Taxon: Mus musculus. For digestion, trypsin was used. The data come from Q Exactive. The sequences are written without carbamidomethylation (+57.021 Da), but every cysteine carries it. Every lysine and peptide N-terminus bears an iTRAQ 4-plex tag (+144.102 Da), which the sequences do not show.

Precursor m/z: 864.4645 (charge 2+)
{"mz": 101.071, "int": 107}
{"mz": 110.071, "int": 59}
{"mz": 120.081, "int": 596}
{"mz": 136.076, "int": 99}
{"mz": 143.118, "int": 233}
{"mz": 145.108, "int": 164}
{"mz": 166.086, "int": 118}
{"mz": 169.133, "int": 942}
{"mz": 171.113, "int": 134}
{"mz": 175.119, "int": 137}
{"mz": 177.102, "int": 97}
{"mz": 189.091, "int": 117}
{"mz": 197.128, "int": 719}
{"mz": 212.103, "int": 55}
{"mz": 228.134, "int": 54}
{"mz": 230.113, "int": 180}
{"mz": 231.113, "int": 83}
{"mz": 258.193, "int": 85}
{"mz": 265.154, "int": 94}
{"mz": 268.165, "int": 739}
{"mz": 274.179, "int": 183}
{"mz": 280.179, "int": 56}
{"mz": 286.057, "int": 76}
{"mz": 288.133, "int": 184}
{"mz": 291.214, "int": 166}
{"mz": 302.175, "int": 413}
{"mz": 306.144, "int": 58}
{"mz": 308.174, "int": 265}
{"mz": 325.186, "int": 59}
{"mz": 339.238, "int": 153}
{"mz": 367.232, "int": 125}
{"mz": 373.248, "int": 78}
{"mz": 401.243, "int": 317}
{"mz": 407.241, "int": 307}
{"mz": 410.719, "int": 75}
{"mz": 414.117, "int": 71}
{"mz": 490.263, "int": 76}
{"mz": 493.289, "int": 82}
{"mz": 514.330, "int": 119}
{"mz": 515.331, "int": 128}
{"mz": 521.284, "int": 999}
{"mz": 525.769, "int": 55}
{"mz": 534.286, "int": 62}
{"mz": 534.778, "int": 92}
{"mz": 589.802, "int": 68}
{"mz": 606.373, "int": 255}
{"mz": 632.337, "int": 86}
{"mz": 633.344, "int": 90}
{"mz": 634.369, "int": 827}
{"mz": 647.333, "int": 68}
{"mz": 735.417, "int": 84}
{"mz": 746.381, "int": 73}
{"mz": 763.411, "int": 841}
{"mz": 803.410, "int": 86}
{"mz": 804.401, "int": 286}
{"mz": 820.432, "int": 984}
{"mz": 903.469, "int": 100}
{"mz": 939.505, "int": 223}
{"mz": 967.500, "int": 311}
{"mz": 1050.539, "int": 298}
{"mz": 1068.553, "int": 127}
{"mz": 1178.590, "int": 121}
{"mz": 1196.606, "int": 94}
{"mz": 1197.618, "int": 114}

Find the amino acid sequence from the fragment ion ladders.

The neutral mass calculated from the precursor m/z 864.4645 and charge 2+ is 1726.914 Da.

b series read N-terminus first; origin at a proton (1.007):
b1 308.174: +307.167 = Y with the terminal +144.10
b2 407.241: +99.067 = V
b3 521.284: +114.043 = N
b4 634.369: +113.085 = L/I
b5 763.411: +129.042 = E
b6 820.432: +57.021 = G
b7 967.500: +147.068 = F
b8 1068.553: +101.053 = T
b9 1196.606: +128.053 = Q
Interval from the last b ion to the full peptide (MH+ less H2O): 513.31 = an unassigned stretch

Sequence with mass gaps: YVNLEGFTQ(513.31 Da). Each L may be isoleucine.

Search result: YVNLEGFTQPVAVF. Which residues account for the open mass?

513.31 Da is PVAVF, whose residues add up to 513.295.
Total: 1726.905 Da calculated, 1726.914 Da from the precursor.

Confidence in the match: high
Annotation:
  101.071 imm. Q
  120.081 imm. F
  136.076 imm. Y
  143.118 VA-CO internal
  145.108 tag ion
  166.086 y1
  169.133 PV-CO internal
  171.113 VA internal
  197.128 PV internal
  212.103 TQ-H2O internal
  228.134 NL internal
  230.113 TQ internal
  265.154 y2
  268.165 PVA internal
  280.179 a1
  288.133 GFT-H2O internal
  306.144 GFT internal
  308.174 b1
  325.186 QPV internal
  367.232 PVAV internal
  407.241 b2
  493.289 a3
  521.284 b3
  606.373 a4
  634.369 b4
  735.417 a5
  746.381 b5-NH3
  763.411 b5
  803.410 b6-NH3
  820.432 b6
  939.505 a7
  967.500 b7
  1050.539 b8-H2O
  1068.553 b8
  1178.590 b9-H2O
  1196.606 b9
  1197.618 b9 M+1